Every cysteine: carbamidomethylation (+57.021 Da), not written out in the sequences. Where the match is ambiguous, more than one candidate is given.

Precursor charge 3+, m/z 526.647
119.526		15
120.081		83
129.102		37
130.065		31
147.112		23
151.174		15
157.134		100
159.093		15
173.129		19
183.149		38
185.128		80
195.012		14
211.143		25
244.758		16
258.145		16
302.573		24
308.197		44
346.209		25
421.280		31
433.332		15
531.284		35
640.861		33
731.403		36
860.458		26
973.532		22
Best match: AILPPILESLANAQK (99%)
Modified residues: none
Theoretical neutral mass: 1576.9188 Da
Matched intensity: 70%
Bond coverage: 8 of 14
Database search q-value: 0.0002
From protein: ABC transporter domain-containing protein (ASPBRDRAFT_29354, A0A1L9UKX1)
Protein's organism: Aspergillus brasiliensis
Neutral mass: 1576.919 Da
Residues the ladder does not order: A1-I2, P4-I6, S9-L10, A11-N12, A13-Q14
Peak assignments:
119.526		15 <?>
120.081		83 <?>
129.102		37 <y1-H2O>
130.065		31 <?>
147.112		23 <y1>
151.174		15 <?>
157.134		100 <a2>
159.093		15 <?>
173.129		19 <?>
183.149		38 <internal-LP-CO>
185.128		80 <b2>
195.012		14 <?>
211.143		25 <internal-LP>
244.758		16 <?>
258.145		16 <y2-NH3>
302.573		24 <?>
308.197		44 <internal-LPP>
346.209		25 <y3>
421.280		31 <internal-ILPP>
433.332		15 <?>
531.284		35 <y5>
640.861		33 <y12^2>
731.403		36 <y7>
860.458		26 <y8>
973.532		22 <y9>

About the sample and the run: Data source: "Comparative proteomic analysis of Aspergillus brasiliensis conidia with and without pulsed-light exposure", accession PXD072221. The sample was taken from Aspergillus brasiliensis CBS 101740. Experimental condition: strain: CBS 101740; material: conidia; treatment: untreated control; dose: 0 J/cm2. Digestion was done with trypsin. What were the spectra measured on? Q Exactive HF.